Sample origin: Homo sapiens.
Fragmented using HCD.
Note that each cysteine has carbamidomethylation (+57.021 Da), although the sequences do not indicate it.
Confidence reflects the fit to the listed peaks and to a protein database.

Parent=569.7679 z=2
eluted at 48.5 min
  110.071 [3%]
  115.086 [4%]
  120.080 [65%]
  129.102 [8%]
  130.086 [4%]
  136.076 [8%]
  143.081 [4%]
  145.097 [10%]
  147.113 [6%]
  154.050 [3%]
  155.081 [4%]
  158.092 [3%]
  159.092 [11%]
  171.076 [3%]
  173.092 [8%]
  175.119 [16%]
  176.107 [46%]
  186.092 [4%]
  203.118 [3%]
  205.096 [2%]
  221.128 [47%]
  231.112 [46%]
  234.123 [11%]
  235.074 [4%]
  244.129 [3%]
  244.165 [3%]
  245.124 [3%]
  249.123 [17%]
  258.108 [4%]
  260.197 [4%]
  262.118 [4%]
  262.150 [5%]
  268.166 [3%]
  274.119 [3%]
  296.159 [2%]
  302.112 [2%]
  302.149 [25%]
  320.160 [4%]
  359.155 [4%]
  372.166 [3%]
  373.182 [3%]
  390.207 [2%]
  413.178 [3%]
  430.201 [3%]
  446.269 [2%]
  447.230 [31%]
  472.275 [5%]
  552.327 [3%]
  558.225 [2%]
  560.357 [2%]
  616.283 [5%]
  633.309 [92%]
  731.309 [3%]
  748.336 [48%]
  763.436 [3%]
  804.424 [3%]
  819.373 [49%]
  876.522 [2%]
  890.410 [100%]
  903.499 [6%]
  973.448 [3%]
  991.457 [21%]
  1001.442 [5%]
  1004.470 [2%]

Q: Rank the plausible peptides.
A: FTAADWGQSR
Confidence in the match: very strong

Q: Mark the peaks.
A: internal AA-CO 115.086, imm F 120.080, internal AA 143.081, internal TA-CO 145.097, internal TA-H2O 155.081, y(1)-NH3 158.092, imm W 159.092, internal TA 173.092, y(1) 175.119, a(2) 221.128, b(2)-H2O 231.112, internal TAA 244.129, y(2)-NH3 245.124, b(2) 249.123, internal AAD 258.108, y(2) 262.150, internal DW-CO 274.119, internal DW 302.112, b(3)-H2O 302.149, b(3) 320.160, internal TAAD 359.155, internal WGQ 372.166, b(4)-H2O 373.182, y(3) 390.207, y(4)-NH3 430.201, y(4) 447.230, y(5)-NH3 616.283, y(5) 633.309, b(7)-H2O 731.309, y(6) 748.336, y(7) 819.373, y(8) 890.410, y(9)-H2O 973.448, y(9) 991.457

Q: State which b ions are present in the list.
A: b2 and b3.

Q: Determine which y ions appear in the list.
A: y1, y2, y3, y4, y5, y6, y7, y8 and y9.

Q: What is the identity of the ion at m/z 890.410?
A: m/z 890.410 is due to y(8), that is, the last 8 residues (AADWGQSR), charge 1+.